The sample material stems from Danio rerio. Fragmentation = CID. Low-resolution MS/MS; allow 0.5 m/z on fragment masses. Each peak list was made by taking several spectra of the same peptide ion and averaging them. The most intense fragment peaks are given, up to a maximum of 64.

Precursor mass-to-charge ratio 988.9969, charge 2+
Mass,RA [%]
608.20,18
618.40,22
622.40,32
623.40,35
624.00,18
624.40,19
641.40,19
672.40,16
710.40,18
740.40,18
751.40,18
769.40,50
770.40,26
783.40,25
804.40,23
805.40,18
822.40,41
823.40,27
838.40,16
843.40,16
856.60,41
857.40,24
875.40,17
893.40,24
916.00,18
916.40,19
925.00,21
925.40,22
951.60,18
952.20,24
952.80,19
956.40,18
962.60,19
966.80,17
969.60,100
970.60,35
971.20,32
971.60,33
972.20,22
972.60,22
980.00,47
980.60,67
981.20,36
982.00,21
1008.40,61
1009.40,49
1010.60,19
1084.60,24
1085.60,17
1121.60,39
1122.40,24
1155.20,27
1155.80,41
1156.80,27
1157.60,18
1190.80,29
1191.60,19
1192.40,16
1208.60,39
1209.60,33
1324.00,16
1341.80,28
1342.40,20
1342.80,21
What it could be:
1) TYFSHWADLSPGSGPVKK (prob. 99%)
Formula: C92H133N23O26 | Protein: Hemoglobin subunit alpha (hbaa1, Q90487) | Residues: 42-59 | Species: Danio rerio | Residues the ladder does not order: T1-H5, G12-K18
Fragment ions: b5-H2O = 618.40, y7 = 672.40, y8 = 769.40, y8 M+1 = 770.40, b6-H2O = 804.40, b6 = 822.40, b6 M+1 = 823.40, y9 = 856.60, y9 M+1 = 857.40, b7-H2O = 875.40, b7 = 893.40, y10-H2O = 951.60, y10 = 969.60, y10 M+1 = 970.60, prec-H2O++ = 980.00, b8 = 1008.40, b8 M+1 = 1009.40, y11 = 1084.60, y11 M+1 = 1085.60, b9 = 1121.60, b9 M+1 = 1122.40, y12 = 1155.80, y12 M+1 = 1156.80, b10 = 1208.60, b10 M+1 = 1209.60, y13 = 1341.80